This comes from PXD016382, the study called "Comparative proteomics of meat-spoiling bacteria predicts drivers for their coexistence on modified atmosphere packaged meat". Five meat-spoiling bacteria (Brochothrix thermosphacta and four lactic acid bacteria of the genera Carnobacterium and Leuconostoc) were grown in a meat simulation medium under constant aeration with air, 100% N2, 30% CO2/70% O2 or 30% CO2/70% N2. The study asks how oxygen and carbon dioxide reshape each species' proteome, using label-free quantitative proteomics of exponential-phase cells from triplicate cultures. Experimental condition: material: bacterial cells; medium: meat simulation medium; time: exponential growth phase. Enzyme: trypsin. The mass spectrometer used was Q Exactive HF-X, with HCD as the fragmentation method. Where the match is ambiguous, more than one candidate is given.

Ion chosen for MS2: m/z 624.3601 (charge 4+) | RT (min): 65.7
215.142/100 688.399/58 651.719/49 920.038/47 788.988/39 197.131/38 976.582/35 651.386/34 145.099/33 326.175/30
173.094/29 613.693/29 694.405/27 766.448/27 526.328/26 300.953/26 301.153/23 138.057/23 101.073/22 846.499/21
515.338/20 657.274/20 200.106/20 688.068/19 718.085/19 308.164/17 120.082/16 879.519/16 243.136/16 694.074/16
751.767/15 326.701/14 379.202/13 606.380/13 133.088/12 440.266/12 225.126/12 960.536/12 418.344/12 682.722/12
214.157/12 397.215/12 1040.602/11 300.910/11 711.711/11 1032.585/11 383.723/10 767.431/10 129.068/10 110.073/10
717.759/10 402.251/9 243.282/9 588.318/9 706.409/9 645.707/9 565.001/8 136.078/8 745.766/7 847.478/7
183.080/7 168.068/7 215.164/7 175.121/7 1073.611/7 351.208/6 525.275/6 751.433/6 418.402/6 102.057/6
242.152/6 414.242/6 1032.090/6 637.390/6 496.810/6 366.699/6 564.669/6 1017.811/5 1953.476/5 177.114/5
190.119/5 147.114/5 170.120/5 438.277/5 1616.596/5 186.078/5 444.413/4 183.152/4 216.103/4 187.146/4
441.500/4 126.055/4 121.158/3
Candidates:
  EITAQLFDFRPLAIINHLNLR | almost certain
Calculated mass: 2493.3856 Da; Mass error: +10.3 ppm; Explained intensity: 63%; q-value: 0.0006; Residues the ladder does not order: E1-I2, F9-R10, P11-A13, N19-L20
Peak labels: {"a2": 215.142, "y16+++ isotope": 651.719, "y15++": 920.038, "y13++": 788.988, "y16++": 976.582, "y16+++": 651.386, "TA-CO internal": 145.099, "b3-H2O": 326.175, "TA internal": 173.094, "y15+++": 613.693, "y17+++ isotope": 694.405, "y6": 766.448, "y13+++": 526.328, "TAQ internal": 301.153, "imm(Q)": 101.073, "y14++": 846.499, "y4": 515.338, "AQ internal": 200.106, "imm(F)": 120.082, "y7": 879.519, "b2": 243.136, "y17+++": 694.074, "y19+++ isotope": 751.767, "y5++": 326.701, "y7++": 440.266, "b2-H2O": 225.126, "QL-CO internal": 214.157, "b4-H2O": 397.215, "y17++": 1040.602, "y17-NH3++ isotope": 1032.585, "y6++": 383.723, "imm(H)": 110.073, "y18+++": 717.759, "y3": 402.251, "y14+++ isotope": 565.001, "y1": 175.121, "b5-H2O": 525.275, "y19+++": 751.433, "a1": 102.057, "QL internal": 242.152, "ITAQ internal": 414.242, "y17-NH3++": 1032.090, "y11++": 637.390, "y8++": 496.810, "y14+++": 564.669}